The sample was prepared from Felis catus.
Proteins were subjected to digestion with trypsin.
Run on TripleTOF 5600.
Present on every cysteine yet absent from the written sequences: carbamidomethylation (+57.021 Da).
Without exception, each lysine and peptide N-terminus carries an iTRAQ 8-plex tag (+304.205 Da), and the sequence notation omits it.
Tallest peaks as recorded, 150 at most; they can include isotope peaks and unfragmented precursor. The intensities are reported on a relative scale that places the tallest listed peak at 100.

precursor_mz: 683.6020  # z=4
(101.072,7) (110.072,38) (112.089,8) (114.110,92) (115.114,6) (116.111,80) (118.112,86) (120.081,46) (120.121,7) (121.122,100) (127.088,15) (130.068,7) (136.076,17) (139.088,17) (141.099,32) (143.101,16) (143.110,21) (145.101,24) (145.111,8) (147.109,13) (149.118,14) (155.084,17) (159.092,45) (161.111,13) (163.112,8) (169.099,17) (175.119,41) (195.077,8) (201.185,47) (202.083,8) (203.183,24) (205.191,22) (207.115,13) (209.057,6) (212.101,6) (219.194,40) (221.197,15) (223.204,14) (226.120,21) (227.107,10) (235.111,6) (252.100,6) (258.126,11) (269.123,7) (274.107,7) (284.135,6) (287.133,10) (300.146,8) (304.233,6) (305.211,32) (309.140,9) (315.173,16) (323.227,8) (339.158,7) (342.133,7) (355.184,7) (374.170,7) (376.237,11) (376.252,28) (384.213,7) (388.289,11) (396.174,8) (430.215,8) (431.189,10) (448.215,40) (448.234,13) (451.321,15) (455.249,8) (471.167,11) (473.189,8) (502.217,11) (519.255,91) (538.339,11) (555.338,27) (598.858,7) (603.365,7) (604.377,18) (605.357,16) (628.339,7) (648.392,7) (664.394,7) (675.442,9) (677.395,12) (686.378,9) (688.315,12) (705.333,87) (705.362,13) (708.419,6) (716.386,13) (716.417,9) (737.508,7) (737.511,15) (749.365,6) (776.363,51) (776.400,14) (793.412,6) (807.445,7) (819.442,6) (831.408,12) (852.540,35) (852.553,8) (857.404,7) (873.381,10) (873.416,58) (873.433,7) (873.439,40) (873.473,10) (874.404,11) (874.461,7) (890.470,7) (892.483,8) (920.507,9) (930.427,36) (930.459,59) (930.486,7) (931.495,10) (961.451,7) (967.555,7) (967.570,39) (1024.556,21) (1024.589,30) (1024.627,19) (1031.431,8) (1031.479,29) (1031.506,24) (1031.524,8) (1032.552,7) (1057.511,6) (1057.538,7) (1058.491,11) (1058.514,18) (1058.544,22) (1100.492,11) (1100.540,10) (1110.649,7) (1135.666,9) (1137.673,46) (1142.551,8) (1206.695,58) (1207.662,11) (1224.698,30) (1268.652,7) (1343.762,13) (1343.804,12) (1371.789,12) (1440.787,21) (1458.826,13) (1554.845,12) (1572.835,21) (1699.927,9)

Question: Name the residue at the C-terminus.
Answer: Arginine (R)

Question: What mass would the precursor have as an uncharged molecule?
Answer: Evaluating 4 × (m/z − 1.00728) gives 2730.379 Da.

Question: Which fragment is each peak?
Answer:
* 175.12 = y1 +R
* 448.22 = y4 +GSE
* 519.26 = y5 +A
* 705.33 = y6 +W
* 776.36 = y7 +A
* 873.42 = y8 +P
* 930.43 = y9 +G
* 1031.48 = y10 +T
* 737.51 = b1 +K
* 852.54 = b2 +D
* 967.57 = b3 +D
* 1024.59 = b4 +G
* 1137.67 = b5 +I
* 1224.70 = b6 +S
* 1371.79 = b7 +F
* 686.38 = b7^2
* 1458.83 = b8 +S
* 1572.84 = b9 +N
* 287.13 = y2-NH3
* 374.17 = y3-NH3
* 431.19 = y4-NH3
* 502.22 = y5-NH3
* 688.32 = y6-NH3
* 874.40 = y17-NH3^2
* 1206.70 = b6-H2O
* 1207.66 = b6-NH3
* 677.40 = b7-H2O^2
* 1440.79 = b8-H2O
* 1554.85 = b9-H2O
* 892.48 = b11-H2O^2
* 202.08 = int SN
* 226.12 = int GPA
* 258.13 = int AW
* 101.07 = Q immonium
* 112.09 = R-NH3 immonium
* 159.09 = W immonium
* 305.21 = intact tag
* 114.11 = tag reporter
* 115.11 = tag reporter
* 116.11 = tag reporter
* 118.11 = tag reporter
* 120.12 = tag reporter
* 121.12 = tag reporter

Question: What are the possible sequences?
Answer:
1. KDDGISFSNQTGPAWAGSER (confidence 0.99)

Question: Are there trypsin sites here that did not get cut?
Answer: 1, C-terminal to K1.